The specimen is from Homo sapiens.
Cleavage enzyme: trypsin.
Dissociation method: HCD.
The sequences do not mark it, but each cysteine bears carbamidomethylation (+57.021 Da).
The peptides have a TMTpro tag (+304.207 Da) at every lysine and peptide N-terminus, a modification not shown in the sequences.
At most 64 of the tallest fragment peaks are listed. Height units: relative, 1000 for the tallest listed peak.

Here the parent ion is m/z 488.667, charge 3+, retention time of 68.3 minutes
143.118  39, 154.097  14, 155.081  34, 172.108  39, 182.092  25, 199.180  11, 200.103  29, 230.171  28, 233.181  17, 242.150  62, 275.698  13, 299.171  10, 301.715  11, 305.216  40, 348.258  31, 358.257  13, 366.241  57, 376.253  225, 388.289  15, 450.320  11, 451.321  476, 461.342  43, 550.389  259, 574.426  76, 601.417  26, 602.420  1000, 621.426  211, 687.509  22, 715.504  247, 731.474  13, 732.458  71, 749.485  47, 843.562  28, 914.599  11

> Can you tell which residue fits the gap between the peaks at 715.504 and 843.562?
The step is 128.058; glutamine (Q) has residue mass 128.059 and matches it.

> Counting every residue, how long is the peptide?
Its length is 8 residues.

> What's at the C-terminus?
K = lysine.

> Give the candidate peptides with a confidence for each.
ALLIQAVK, confident, 99%

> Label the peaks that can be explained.
- y1, 451.321
- y2, 550.389
- y2^2+, 275.698
- y3, 621.426
- y4, 749.485
- b1, 376.253
- b3, 602.420
- b4, 715.504
- b5, 843.562
- b6, 914.599
- y4-18, 731.474
- y4-17, 732.458
- a1, 348.258
- a2, 461.342
- a3, 574.426
- a4, 687.509
- int(QA-28), 172.108
- int(QA), 200.103
- int(IQ), 242.150
- int(QAV), 299.171
- tag ion, 305.216